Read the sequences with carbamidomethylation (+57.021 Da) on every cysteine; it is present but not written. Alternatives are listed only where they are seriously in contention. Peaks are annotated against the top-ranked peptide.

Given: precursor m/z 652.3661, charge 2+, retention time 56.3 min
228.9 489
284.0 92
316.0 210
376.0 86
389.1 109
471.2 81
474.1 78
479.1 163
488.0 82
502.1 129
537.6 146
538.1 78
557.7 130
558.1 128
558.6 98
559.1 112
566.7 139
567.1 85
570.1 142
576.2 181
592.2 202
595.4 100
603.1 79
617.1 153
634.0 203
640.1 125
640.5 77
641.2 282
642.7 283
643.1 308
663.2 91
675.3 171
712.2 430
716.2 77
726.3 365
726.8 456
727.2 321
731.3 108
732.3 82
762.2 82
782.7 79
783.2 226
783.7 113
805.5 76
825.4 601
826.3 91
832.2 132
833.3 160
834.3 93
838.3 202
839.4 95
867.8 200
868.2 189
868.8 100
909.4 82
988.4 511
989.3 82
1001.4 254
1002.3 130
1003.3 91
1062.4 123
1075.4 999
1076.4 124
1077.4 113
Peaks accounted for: y2 228.9; y3 316.0; y4 479.1; y5 592.2; y6 663.2; y8 805.5; y10 1062.4; b5 570.1; b6 641.2; b7 712.2; b8 825.4; b9 988.4; b10 1075.4; b10++ 538.1; y7-H2O 716.2; a4 471.2; parent-H2O++ 643.1; b8 iso1 826.3; b9 iso1 989.3; b10 iso1 1076.4
Best match: LKQEAAAIYSPL
Chance of being right: 99%
Modifications: none | Monoisotopic mass: 1302.7184 Da | Backbone bonds with an ion: 8 of 11 | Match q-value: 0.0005 | Neutral mass: 1302.718 Da

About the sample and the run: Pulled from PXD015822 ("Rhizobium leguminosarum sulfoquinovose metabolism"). The biological source of the sample is Rhizobium cf. leguminosarum. Whole-cell lysates in SDS buffer, acetone precipitation, urea/thiourea resuspension, TCEP reduction, chloroacetamide alkylation, overnight trypsin digestion, C18 StageTip cleanup; label-free DDA on LTQ Orbitrap Elite. Sample conditions: material: whole cell lysate; treatment: sulfoquinovose. The proteins had been digested by trypsin. The measurements used LTQ Orbitrap Elite as the mass spectrometer and CID for fragmentation. Fragment masses are of low resolution, good to about 0.5 m/z.